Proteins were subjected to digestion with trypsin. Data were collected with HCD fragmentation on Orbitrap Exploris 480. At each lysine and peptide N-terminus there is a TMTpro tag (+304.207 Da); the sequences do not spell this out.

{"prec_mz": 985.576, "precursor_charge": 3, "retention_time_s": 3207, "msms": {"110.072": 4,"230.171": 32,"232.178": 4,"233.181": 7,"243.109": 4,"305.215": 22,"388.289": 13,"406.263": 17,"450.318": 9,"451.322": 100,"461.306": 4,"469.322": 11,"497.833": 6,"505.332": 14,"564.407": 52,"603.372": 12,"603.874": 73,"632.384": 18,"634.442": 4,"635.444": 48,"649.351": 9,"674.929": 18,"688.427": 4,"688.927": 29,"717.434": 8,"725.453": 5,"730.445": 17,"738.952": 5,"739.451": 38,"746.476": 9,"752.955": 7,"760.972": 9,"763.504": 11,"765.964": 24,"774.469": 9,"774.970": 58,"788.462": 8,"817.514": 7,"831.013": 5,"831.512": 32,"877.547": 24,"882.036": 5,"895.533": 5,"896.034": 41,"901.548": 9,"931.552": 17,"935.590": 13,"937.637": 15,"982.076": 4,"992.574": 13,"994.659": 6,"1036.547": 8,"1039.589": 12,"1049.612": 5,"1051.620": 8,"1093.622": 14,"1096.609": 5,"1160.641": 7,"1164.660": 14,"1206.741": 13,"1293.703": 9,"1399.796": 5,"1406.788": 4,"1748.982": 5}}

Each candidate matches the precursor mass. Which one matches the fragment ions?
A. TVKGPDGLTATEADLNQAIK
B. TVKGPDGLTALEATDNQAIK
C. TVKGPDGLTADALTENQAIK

Select B (TVKGPDGLTALEATDNQAIK).

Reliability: 0.99
Annotation:
243.109  int NQ
305.215  whole tag
406.263  b1
451.322  y1
469.322  b3^2
497.833  b4^2
505.332  b2
564.407  y2
603.874  b6^2
632.384  b7^2
635.444  y3
688.927  b8^2
730.445  b9-H2O^2
739.451  b9^2
746.476  y4-NH3
763.504  y4
765.964  b10-H2O^2
774.970  b10^2
831.512  b11^2
877.547  y5
896.034  b12^2
931.552  b13^2
937.637  b3
982.076  b14^2
992.574  y6
994.659  b4
1039.589  b15^2
1093.622  y7
1096.609  b16^2
1160.641  b17^2
1164.660  y8
1206.741  b6
1293.703  y9
1406.788  y10
1748.982  y14